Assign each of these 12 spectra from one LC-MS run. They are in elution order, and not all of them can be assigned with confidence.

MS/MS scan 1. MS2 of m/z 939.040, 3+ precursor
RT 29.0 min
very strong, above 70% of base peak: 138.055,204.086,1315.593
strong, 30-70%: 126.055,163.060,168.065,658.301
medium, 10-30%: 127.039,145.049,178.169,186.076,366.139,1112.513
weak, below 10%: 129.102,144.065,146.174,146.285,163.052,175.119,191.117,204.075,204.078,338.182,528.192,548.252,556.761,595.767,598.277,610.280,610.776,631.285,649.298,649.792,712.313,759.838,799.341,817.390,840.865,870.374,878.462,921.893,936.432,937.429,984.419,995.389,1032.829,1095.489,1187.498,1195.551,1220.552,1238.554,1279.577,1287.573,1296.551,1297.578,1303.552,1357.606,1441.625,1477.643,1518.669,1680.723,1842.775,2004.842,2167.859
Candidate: KN[+1702.5813]ASNMEYR
Estimated probability: 90%
Also possible: none close
Chemical formula: C109H179N17O66S | Explained intensity: 64% | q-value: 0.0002 | Precursor neutral mass: 2814.098 Da
Peaks accounted for:
175.119	y1 +R
338.182	y2 +Y
712.313	y5 +NME
799.341	y6 +S
870.374	y7 +A
984.419	y8 +N
138.055	HexNAc fragment
144.065	HexNAc fragment
168.065	HexNAc-2H2O
186.076	HexNAc-H2O
204.086	HexNAc
366.139	HexHexNAc
528.192	Hex2HexNAc
556.761	Y0^2
658.301	Y1^2
759.838	Y2^2
840.865	Y3^2
921.893	Y4^2
1112.513	Y0
1315.593	Y1
1518.669	Y2
1680.723	Y3
1842.775	Y4
2004.842	Y5

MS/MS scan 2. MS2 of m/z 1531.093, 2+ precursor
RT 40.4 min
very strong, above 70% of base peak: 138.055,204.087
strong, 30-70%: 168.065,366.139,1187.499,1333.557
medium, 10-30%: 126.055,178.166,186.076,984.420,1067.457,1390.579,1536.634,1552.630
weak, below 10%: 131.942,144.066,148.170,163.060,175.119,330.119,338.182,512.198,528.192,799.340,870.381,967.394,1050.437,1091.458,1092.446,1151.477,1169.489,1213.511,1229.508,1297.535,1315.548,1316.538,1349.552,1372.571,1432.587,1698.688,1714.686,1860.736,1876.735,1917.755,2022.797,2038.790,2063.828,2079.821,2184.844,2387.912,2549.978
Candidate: NASNMEYR carrying about 2077 Da of N-glycan of unsettled composition
Estimated probability: 90%
Also possible: none close
Precursor neutral mass: 3060.171 Da
Peaks accounted for:
175.119	y1 +R
338.182	y2 +Y
799.340	y6
870.381	y7 +A
138.055	HexNAc fragment
144.066	HexNAc fragment
168.065	HexNAc-2H2O
186.076	HexNAc-H2O
204.087	HexNAc
366.139	HexHexNAc
512.198	HexHexNAcFuc
528.192	Hex2HexNAc
984.420	Y0
1187.499	Y1
1333.557	Y1+Fuc
1390.579	Y2
1536.634	Y2+Fuc
1552.630	Y3
1714.686	Y4
1876.735	Y5

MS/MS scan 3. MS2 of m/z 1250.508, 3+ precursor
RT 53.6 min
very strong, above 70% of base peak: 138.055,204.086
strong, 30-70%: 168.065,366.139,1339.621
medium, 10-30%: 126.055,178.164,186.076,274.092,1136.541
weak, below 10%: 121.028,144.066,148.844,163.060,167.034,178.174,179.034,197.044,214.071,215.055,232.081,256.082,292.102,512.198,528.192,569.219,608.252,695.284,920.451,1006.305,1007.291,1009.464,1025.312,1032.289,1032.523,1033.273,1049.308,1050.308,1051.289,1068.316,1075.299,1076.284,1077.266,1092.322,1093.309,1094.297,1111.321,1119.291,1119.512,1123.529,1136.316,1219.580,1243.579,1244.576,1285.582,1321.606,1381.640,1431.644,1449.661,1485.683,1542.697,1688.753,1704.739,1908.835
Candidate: ITNISSDDSGK carrying about 2612 Da of N-glycan of unsettled composition, taking the precursor as the M+1 isotope peak
Estimated probability: 90%
Also possible: none close
Precursor neutral mass: 3748.502 Da
Peaks accounted for:
608.252	y6
695.284	y7 +S
138.055	HexNAc fragment
144.066	HexNAc fragment
168.065	HexNAc-2H2O
186.076	HexNAc-H2O
204.086	HexNAc
274.092	NeuAc-H2O
292.102	NeuAc
366.139	HexHexNAc
512.198	HexHexNAcFuc
528.192	Hex2HexNAc
1136.541	Y0
1339.621	Y1
1485.683	Y1+Fuc
1542.697	Y2
1688.753	Y2+Fuc
1704.739	Y3

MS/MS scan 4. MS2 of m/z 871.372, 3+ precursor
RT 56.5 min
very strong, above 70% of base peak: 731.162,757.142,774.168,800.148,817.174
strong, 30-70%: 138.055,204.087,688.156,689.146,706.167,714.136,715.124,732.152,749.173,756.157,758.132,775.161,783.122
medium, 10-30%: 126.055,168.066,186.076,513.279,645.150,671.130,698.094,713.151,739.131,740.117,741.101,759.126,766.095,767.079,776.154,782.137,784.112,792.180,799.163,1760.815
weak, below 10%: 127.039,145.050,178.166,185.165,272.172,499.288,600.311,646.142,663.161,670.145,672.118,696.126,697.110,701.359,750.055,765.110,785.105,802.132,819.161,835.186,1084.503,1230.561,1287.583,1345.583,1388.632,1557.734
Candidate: VIC[+57.0215]TGPN[+1054.3700]DTSPGSPR
Estimated probability: 90%
Also possible: none close
Chemical formula: C103H170N22O54S | Explained intensity: 11% | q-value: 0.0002 | Precursor neutral mass: 2611.094 Da
Peaks accounted for:
272.172	y2 +PR
513.279	y5 +PGS
600.311	y6 +S
701.359	y7 +T
1084.503	y11
1345.583	y13 +C[+57.0215]T
185.165	a2
138.055	HexNAc fragment
168.066	HexNAc-2H2O
186.076	HexNAc-H2O
204.087	HexNAc
1557.734	Y0
1760.815	Y1

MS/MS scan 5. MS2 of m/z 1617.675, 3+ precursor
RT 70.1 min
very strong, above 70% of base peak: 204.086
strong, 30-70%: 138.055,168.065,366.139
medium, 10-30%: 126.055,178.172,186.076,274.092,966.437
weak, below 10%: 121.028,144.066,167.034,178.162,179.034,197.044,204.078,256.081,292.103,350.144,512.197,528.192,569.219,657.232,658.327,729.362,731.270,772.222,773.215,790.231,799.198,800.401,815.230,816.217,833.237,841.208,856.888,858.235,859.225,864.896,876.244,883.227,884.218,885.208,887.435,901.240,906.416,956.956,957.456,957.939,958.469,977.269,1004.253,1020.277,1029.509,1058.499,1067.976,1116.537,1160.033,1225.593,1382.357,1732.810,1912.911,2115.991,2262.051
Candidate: ALPGGTDNASAASAAGGSGPQR plus an N-glycan near 2936 Da; its composition is open, taking the precursor as the M+2 isotope peak
Estimated probability: 90%
Also possible: none close
Precursor neutral mass: 4850.003 Da
Peaks accounted for:
658.327	y7
729.362	y8 +A
800.401	y9 +A
887.435	y10 +S
958.469	y11 +A
1029.509	y12 +A
1116.537	y13 +S
864.896	y20^2
138.055	HexNAc fragment
144.066	HexNAc fragment
168.065	HexNAc-2H2O
186.076	HexNAc-H2O
204.086	HexNAc
274.092	NeuAc-H2O
292.103	NeuAc
366.139	HexHexNAc
512.197	HexHexNAcFuc
528.192	Hex2HexNAc
657.232	HexHexNAcNeuAc
956.956	Y0^2
1058.499	Y1^2
1160.033	Y2^2
1912.911	Y0
2115.991	Y1
2262.051	Y1+Fuc
957.456	Y0^2 isotope

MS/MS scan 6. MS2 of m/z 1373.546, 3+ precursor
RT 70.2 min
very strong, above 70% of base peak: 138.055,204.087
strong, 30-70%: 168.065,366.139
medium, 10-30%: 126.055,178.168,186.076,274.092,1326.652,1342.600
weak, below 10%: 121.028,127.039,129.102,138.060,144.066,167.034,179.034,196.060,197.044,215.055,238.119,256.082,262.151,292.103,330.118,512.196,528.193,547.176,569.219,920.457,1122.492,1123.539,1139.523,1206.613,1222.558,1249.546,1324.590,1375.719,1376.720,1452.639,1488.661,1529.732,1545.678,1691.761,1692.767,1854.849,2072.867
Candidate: no reliable match
Precursor neutral mass: 4117.616 Da

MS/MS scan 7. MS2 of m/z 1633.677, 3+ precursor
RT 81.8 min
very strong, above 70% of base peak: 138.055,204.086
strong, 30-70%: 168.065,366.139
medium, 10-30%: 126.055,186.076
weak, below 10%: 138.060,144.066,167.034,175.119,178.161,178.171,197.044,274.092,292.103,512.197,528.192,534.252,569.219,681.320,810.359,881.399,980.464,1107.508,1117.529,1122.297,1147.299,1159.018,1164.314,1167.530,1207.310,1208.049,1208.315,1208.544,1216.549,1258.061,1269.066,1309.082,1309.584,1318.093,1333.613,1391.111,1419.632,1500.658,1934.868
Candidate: no peptide assigned
Precursor neutral mass: 4898.009 Da

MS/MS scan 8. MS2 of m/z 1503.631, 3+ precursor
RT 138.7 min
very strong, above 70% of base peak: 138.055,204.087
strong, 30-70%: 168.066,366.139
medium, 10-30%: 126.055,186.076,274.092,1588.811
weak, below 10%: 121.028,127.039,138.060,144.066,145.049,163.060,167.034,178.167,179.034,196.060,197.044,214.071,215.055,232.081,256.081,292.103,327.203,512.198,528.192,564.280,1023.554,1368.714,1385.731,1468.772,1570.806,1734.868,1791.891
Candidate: not identified
Precursor neutral mass: 4507.871 Da

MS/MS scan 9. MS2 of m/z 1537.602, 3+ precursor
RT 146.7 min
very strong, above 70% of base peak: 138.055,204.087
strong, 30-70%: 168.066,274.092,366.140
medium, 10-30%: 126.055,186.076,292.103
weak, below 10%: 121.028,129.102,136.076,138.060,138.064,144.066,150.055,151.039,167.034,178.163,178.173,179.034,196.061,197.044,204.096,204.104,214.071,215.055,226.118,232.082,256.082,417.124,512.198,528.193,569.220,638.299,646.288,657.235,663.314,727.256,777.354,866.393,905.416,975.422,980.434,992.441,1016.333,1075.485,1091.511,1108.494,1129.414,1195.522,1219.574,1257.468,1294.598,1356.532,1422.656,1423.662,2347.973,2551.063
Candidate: VSGANPMSSNK carrying about 3518 Da of N-glycan of unsettled composition, taking the precursor as the M+1 isotope peak
Estimated probability: 90%
Also possible: none close
Precursor neutral mass: 4609.784 Da
Peaks accounted for:
663.314	y6
777.354	y7 +N
905.416	y9 +GA
992.441	y10 +S
129.102	y1-18
646.288	y6-17
975.422	y10-17
226.118	b3-18
138.055	HexNAc fragment
144.066	HexNAc fragment
168.066	HexNAc-2H2O
186.076	HexNAc-H2O
204.087	HexNAc
274.092	NeuAc-H2O
292.103	NeuAc
366.140	HexHexNAc
512.198	HexHexNAcFuc
528.193	Hex2HexNAc
657.235	HexHexNAcNeuAc
1091.511	Y0
1294.598	Y1

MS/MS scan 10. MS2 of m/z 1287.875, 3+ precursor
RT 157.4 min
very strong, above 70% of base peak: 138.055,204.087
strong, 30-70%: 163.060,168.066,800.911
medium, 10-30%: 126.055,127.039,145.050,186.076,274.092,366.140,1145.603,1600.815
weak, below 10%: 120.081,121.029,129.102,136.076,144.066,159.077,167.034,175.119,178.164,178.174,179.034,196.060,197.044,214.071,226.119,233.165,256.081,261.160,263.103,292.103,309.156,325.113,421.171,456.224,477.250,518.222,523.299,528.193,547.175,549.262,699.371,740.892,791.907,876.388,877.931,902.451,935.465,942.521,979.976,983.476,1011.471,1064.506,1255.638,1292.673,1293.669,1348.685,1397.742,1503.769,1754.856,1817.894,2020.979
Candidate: SAFDPPNFPIC[+57.0215]LLGN[+2042.7196]R via the M+1 peak
Estimated probability: 90%
Also possible: none close
Chemical formula: C160H250N28O79S | Explained intensity: 59% | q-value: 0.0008 | Precursor neutral mass: 3860.603 Da (M+1 peak)
Peaks accounted for:
175.119	y1 +R
942.521	y8
1397.742	y12
699.371	y12^2
159.077	b2 +SA
421.171	b4 +FD
518.222	b5 +P
876.388	b8 +PNF
138.055	HexNAc fragment
144.066	HexNAc fragment
168.066	HexNAc-2H2O
186.076	HexNAc-H2O
204.087	HexNAc
274.092	NeuAc-H2O
292.103	NeuAc
366.140	HexHexNAc
528.193	Hex2HexNAc
1817.894	Y0
2020.979	Y1
263.103	internal FD
309.156	internal PPN
456.224	internal PPNF
120.081	Imm-F

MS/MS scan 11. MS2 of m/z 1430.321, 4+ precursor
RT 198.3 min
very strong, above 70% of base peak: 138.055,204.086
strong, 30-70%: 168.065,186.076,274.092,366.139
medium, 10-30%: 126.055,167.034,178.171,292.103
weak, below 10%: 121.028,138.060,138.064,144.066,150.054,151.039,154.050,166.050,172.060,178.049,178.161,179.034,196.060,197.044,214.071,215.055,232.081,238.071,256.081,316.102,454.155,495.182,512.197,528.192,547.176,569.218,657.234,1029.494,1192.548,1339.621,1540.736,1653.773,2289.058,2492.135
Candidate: NC[+57.0215]TFINTVFYNTDLFEYK plus an N-glycan near 3429 Da; its composition is open
Estimated probability: 90%
Also possible: none close
Precursor neutral mass: 5717.255 Da
Peaks accounted for:
1029.494	y8
1192.548	y9 +Y
1339.621	y10 +F
1653.773	y13 +NTV
138.055	HexNAc fragment
144.066	HexNAc fragment
168.065	HexNAc-2H2O
186.076	HexNAc-H2O
204.086	HexNAc
274.092	NeuAc-H2O
292.103	NeuAc
366.139	HexHexNAc
528.192	Hex2HexNAc
657.234	HexHexNAcNeuAc
2289.058	Y0
2492.135	Y1

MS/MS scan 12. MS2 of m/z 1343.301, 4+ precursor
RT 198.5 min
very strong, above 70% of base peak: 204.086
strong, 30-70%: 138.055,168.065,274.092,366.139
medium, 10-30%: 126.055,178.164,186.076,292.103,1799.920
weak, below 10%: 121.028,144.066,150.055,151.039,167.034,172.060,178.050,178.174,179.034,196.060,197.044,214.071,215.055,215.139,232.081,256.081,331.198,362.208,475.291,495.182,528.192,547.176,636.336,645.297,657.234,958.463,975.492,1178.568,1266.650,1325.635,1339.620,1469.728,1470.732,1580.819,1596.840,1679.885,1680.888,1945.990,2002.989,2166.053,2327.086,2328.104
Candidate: TLFLFPNQTGFPSK, glycosylated (about 3771 Da of glycan, composition uncertain), taking the precursor as the M+2 isotope peak
Estimated probability: 90%
Also possible: none close
Precursor neutral mass: 5369.175 Da
Peaks accounted for:
331.198	y3 +PSK
636.336	y6 +TGF
975.492	y9 +PNQ
215.139	b2 +TL
362.208	b3 +F
475.291	b4 +L
1266.650	b11
958.463	y9-17
138.055	HexNAc fragment
144.066	HexNAc fragment
168.065	HexNAc-2H2O
186.076	HexNAc-H2O
204.086	HexNAc
274.092	NeuAc-H2O
292.103	NeuAc
366.139	HexHexNAc
528.192	Hex2HexNAc
657.234	HexHexNAcNeuAc
1596.840	Y0
1799.920	Y1
1945.990	Y1+Fuc
2002.989	Y2
2327.086	Y4
645.297	internal PNQTGF
2328.104	Y4 isotope

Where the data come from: Proteins were subjected to digestion with trypsin. Mass spectrometer Orbitrap Fusion Lumos, fragmentation HCD.